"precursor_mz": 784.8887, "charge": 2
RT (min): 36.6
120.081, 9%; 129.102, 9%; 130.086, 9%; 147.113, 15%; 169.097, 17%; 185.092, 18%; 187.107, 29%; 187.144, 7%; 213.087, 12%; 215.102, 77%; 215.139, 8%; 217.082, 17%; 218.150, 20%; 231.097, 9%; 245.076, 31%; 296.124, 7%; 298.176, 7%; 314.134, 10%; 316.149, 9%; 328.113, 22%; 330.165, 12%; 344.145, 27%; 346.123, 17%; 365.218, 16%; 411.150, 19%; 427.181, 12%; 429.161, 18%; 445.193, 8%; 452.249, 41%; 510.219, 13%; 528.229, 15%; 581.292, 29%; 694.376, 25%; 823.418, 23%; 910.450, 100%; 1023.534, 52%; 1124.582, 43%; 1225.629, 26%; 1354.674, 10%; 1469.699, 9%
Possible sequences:
1. VDETTLSEIESFAK, probability 99%
Calculated mass: 1567.7617 Da | Precursor error: +0.7 ppm | Matched intensity: 87% | Bond coverage: 13 of 13 | Source protein: M18 family aminopeptidase (lap, B5Y7J5) | Position in protein: 11-24 | Residues the ladder does not order: none
Fragment ions: 147.113 = y1 | 218.150 = y2 | 365.218 = y3 | 452.249 = y4 | 581.292 = y5 | 694.376 = y6 | 823.418 = y7 | 910.450 = y8 | 1023.534 = y9 | 1124.582 = y10 | 1225.629 = y11 | 1354.674 = y12 | 1469.699 = y13 | 215.102 = b2 | 344.145 = b3 | 445.193 = b4 | 129.102 = y1-H2O | 130.086 = y1-NH3 | 427.181 = b4-H2O | 528.229 = b5-H2O | 187.107 = a2 | 316.149 = a3 | 187.144 = TL-CO internal | 213.087 = ET-H2O internal | 215.139 = TL internal | 217.082 = SE internal | 231.097 = ET internal | 245.076 = DE internal | 328.113 = DET-H2O internal | 330.165 = LSE internal | 346.123 = DET internal | 120.081 = imm(F)

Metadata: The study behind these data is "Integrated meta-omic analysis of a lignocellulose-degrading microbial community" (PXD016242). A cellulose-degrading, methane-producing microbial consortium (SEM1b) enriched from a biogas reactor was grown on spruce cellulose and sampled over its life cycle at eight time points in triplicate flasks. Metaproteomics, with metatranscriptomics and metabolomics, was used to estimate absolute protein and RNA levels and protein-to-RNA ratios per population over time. Sample conditions: organism: SEM1b microbial consortium (Ruminiclostridium thermocellum, Coprothermobacter proteolyticus, Methanothermobacter thermautotrophicus and others); material: cells from culture; medium: spruce cellulose medium; time: 18 h. Cleaved with trypsin. Spectra were acquired by HCD fragmentation; the instrument was Q Exactive.